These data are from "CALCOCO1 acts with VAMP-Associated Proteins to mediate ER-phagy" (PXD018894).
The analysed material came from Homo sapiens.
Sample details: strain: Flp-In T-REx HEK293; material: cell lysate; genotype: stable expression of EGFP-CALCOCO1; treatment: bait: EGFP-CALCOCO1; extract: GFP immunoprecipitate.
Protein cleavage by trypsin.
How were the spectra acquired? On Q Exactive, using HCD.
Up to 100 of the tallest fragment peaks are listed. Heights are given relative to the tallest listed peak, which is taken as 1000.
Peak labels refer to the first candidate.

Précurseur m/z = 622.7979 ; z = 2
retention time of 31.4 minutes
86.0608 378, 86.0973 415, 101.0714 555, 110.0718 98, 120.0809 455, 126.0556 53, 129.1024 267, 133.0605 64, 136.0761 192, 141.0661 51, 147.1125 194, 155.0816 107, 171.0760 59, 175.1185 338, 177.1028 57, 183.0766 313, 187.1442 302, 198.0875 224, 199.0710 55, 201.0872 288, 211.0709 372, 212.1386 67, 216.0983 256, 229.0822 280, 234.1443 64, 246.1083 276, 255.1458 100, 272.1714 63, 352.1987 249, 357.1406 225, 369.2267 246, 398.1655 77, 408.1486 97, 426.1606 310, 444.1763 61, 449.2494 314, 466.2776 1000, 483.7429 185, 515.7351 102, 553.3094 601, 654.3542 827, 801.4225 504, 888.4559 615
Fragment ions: {"y1": 175.1185, "y2": 272.1714, "y3": 369.2267, "y4": 466.2776, "y5": 553.3094, "y6": 654.3542, "y7": 801.4225, "y8": 888.4559, "b2": 229.0822, "b3": 357.1406, "b4": 444.1763, "y2-NH3": 255.1458, "y3-NH3": 352.1987, "y4-NH3": 449.2494, "b2-H2O": 211.0709, "b4-H2O": 426.1606, "a1": 86.0608, "a2": 201.0872, "int. QS-H2O": 198.0875, "int. QS": 216.0983, "immonium Q": 101.0714, "immonium F": 120.0809}
Best hit: [Acetyl]-ADQSFTSPPPR
Assignment confidence: 90%
Lower-ranked matches: none
Modified residues: acetylation on the N-terminus | Elemental formula: C54H81N15O19 | Monoisotopic mass: 1243.5833 Da | Explained intensity: 73% | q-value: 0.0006 | Precursor neutral mass: 1243.581 Da | Residues whose order the peaks leave open: A1-D2